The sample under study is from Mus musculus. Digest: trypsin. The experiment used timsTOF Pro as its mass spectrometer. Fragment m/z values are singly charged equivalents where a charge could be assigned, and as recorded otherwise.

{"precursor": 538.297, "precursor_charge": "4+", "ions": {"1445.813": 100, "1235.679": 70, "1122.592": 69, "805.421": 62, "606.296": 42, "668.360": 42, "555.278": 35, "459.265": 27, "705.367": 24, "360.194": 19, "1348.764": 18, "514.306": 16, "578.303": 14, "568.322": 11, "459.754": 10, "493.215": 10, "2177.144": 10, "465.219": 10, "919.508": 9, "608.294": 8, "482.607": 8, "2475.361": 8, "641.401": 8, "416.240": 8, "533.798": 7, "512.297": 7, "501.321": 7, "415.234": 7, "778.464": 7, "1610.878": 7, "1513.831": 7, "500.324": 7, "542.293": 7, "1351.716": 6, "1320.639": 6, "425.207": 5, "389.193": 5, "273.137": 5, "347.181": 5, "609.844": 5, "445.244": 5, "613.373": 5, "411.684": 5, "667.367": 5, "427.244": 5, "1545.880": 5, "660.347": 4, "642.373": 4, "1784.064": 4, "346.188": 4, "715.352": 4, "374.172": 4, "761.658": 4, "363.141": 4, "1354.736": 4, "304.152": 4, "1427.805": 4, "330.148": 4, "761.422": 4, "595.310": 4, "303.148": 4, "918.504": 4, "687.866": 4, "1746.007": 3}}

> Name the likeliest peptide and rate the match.
1. VLM[+15.9949]VM[+15.9949]VPLIGFIHLGWHR (very strong)

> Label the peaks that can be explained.
y4 (555.278), y5 (668.360), y6 (805.421), y7 (918.504), y7^2+ (459.754), y9 (1122.592), y10 (1235.679), y11 (1348.764), y12 (1445.813), y12^3+ (482.607), b3 (360.194), b4 (459.265), b5 (606.296), b6 (705.367), a5 (578.303), precursor-H2O^4+ (533.798), internal-M[+15.9949]VM[+15.9949]V (493.215), internal-PLIGFI (641.401)

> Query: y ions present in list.
y4, y5, y6, y7, y9, y10, y11 and y12.

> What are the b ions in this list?
b3, b4, b5 and b6.

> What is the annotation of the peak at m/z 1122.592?
m/z 1122.592 is labelled y9, which refers to the last 9 residues (GFIHLGWHR), charge 1+.

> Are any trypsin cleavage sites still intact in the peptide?
None present.